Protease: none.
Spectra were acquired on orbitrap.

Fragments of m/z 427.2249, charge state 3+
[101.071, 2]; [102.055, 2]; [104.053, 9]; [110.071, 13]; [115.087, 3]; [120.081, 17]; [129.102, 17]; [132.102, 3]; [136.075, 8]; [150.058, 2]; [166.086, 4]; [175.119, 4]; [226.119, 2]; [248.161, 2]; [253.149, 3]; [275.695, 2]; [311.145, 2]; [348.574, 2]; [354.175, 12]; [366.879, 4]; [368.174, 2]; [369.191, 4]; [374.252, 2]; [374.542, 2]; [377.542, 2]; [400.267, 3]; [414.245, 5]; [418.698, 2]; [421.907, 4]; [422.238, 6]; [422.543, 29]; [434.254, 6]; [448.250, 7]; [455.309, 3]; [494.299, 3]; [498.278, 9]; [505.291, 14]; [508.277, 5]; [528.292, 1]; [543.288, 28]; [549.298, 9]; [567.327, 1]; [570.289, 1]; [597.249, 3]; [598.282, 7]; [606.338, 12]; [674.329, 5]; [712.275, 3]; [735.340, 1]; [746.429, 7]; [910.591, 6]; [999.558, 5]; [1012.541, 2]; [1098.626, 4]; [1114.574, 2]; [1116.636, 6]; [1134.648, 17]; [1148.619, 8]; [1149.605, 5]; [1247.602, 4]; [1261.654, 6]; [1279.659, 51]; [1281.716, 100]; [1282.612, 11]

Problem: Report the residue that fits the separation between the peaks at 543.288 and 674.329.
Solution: A difference of 131.041 is observed; it matches methionine (M), residue mass 131.040.

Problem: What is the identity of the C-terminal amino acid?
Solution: The residue is methionine (M).

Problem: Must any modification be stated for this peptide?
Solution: None to report.

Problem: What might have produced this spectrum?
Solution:
#1 TRIGDMTAKRM [0.99]

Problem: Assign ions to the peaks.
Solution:
104.053,imm(M)
150.058,y1
253.149,y4++
369.191,y6++
434.254,y3
505.291,y4
543.288,b5
606.338,y5
674.329,b6
1279.659,precursor